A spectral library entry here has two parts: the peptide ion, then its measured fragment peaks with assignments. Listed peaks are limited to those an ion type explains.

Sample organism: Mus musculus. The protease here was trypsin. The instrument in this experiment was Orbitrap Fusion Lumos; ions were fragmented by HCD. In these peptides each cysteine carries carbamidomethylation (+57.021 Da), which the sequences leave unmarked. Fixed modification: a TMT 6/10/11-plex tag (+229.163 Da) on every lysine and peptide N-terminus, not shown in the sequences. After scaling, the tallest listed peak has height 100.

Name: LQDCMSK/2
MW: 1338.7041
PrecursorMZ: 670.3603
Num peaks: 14
230.170 100 intact tag
315.259 22 a1
343.254 25 b1
376.276 22 y1
443.318 3 a2
463.308 9 y2
471.313 10 b2
586.340 20 b3
594.347 4 y3
718.376 3 a4
746.369 6 b4
754.378 12 y4
869.403 6 y5
964.442 3 b6
Estimated probability: 0.99

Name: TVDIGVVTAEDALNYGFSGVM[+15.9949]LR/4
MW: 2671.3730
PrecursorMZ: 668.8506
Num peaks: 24
120.081 21 immonium F
136.076 29 immonium Y
175.119 7 y1
230.170 21 intact tag
286.140 14 internal DIG
316.114 11 internal AED
527.330 12 y5-CH4SO
545.314 43 b3
591.328 14 y5
614.362 18 y6-CH4SO
658.398 14 b4
678.361 21 y6
715.419 100 b5
761.431 9 y7-CH4SO
786.492 16 a6
814.487 63 b6
818.452 35 y8-CH4SO
825.428 8 y7
882.450 22 y8
913.555 15 b7
981.514 14 y9-CH4SO
1045.515 6 y9
1095.556 13 y10-CH4SO
1159.557 7 y10
Estimated probability: 0.99

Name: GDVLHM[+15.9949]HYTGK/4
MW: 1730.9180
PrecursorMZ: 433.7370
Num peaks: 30
136.076 65 immonium Y
230.170 15 intact tag
251.150 3 internal LH
257.107 4 internal HM[+15.9949]-CO
273.135 3 internal HY-CO
285.102 6 internal HM[+15.9949]
287.192 3 b1
301.130 4 internal HY
376.219 23 b5++
376.276 16 y1
384.167 2 internal HYT-H2O
402.177 1 internal HYT
402.219 100 b2
408.732 3 y5-H2O++
417.738 11 y5++
449.737 9 b6++
473.293 16 a3
501.288 58 b3
516.335 5 y3-H2O
534.346 48 y3
586.377 10 a4
614.372 65 b4
679.398 8 y4-H2O
697.409 18 y4
723.435 8 a5
751.430 22 b5
816.458 2 y5-H2O
834.467 23 y5
898.465 5 b6
917.504 2 y6-CH4SO
Estimated probability: 0.99